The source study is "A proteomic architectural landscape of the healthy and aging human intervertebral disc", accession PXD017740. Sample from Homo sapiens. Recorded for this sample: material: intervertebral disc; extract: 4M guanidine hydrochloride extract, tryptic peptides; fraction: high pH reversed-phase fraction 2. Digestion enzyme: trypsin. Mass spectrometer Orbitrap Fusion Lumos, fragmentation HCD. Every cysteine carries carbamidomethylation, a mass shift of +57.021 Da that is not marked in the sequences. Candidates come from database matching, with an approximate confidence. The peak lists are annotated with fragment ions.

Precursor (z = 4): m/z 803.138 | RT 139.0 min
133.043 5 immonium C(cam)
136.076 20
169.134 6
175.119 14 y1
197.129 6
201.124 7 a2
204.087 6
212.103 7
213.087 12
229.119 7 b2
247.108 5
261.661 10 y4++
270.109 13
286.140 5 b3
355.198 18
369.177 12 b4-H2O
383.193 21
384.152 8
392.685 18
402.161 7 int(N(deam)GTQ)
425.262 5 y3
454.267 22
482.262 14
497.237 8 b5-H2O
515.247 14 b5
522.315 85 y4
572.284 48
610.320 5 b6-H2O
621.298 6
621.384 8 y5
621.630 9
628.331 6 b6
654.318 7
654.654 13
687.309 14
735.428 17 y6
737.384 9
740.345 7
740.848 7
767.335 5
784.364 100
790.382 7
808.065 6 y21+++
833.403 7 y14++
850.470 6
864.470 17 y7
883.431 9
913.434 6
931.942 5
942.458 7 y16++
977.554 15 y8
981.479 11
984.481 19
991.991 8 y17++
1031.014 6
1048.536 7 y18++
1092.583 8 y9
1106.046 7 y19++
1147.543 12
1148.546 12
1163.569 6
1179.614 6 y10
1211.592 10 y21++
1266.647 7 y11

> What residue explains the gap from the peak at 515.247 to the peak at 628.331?
Between the peaks lies a gap of 113.084, matching leucine or isoleucine (L/I), for which the residue mass is 113.084.

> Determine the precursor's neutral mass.
The value is 3208.523 Da, the product of (m/z − 1.00728) and 4.

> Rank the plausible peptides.
IN(deam)GTQICPNDLVAFHDFSSDLENVPHLR (0.98)